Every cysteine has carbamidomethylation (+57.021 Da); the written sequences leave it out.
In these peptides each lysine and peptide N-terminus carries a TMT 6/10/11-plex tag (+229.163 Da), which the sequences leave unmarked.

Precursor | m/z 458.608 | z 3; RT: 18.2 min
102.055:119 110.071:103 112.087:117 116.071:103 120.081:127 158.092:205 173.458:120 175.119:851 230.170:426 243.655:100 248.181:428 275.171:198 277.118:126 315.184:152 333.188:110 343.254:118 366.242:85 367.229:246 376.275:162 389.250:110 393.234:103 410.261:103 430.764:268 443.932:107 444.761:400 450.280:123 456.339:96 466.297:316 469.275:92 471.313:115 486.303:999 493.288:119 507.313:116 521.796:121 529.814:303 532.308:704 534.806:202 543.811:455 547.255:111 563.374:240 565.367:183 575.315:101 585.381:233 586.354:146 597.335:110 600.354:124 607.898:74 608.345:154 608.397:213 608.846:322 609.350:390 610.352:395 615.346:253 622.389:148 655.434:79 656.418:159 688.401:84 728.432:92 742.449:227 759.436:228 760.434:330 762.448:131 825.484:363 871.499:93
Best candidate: YRPLEPTLR
Probability correct: 0.99
Intensity explained: 47%; Bonds covered: 8 of 8; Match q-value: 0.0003; Source protein: Spermatogenesis-associated protein 17 (SPATA17, Q96L03); Protein positions: 255-263; Order taken from the database: none
Peak identities: y4 486.30, y1 175.12, b2-NH3 532.31, b7(2+) 543.81, whole tag 230.17, b5(2+) 444.76, y7 825.48, y5 615.35, b4-NH3 742.45, y1-NH3 158.09, b7-H2O(2+) 534.81, b2(2+) 275.17, b3-NH3(2+) 315.18, b8(2+) 600.35, b6(2+) 493.29, imm(E) 102.06, imm(R-NH3) 112.09, y5-H2O 597.34, y3 389.25, b1 393.23, y4(2+) 243.66, y6 728.43, y4-NH3 469.28

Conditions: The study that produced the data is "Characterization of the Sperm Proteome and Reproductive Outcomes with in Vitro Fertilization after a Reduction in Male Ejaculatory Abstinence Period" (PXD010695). Biological source: Homo sapiens. Experimental condition: material: sperm from semen; clinical group: normal. Proteolysis was carried out with trypsin. Acquisition details: instrument Orbitrap Fusion, fragmentation HCD.